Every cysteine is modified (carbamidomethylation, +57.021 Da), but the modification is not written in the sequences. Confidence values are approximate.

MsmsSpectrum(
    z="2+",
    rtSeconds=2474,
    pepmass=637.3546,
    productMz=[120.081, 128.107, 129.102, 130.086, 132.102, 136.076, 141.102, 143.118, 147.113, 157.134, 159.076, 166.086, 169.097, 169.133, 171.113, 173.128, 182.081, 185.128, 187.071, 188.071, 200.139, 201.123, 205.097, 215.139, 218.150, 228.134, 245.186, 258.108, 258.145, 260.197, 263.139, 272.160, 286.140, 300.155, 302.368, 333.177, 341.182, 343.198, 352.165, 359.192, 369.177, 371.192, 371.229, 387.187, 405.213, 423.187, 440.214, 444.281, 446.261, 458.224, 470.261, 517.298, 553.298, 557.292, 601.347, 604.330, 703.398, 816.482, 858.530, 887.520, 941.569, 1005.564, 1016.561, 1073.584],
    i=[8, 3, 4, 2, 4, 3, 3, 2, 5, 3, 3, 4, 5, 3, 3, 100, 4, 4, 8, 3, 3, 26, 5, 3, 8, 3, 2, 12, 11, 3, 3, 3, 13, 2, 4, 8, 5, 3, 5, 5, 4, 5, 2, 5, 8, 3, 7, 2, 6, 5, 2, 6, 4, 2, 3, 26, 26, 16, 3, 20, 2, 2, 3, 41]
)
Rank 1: SIGEALVSALDAK
Confidence in the match: 0.99
PTMs: none; Elemental formula: C55H96N14O20; Theoretical neutral mass: 1272.6925 Da; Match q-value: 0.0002; Precursor neutral mass: 1272.695 Da; Specificity: one end was not made by the enzyme
Fragment annotation: 147.113: y1 | 218.150: y2 | 333.177: y3 | 446.261: y4 | 517.298: y5 | 604.330: y6 | 703.398: y7 | 816.482: y8 | 887.520: y9 | 1016.561: y10 | 1073.584: y11 | 201.123: b2 | 258.145: b3 | 387.187: b4 | 458.224: b5 | 129.102: y1-H2O | 130.086: y1-NH3 | 200.139: y2-H2O | 343.198: y7-H2O++ | 369.177: b4-H2O | 440.214: b5-H2O | 553.298: b6-H2O | 173.128: a2 | 359.192: a4 | 143.118: internal IG-CO | 157.134: internal AL-CO | 159.076: internal SA | 171.113: internal IG | 185.128: internal AL | 187.071: internal GE | 258.108: internal GEA | 272.160: internal SAL | 300.155: internal IGE | 371.192: internal IGEA | 371.229: internal ALVS

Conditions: The sample was taken from Legionella pneumophila. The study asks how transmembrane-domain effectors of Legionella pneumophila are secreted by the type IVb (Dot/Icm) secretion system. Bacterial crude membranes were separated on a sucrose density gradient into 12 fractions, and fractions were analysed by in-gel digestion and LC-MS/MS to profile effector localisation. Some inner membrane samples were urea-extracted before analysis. Sucrose gradient membrane fractionation into 12 fractions, optional 8 M urea extraction, SDS-PAGE, in-gel trypsin/chymotrypsin digestion; Easy-nLC 1200 reversed phase 57 or 87 min gradient, Q Exactive HF data-dependent HCD. Enzymatic digestion was performed using trypsin. Fragmented using HCD.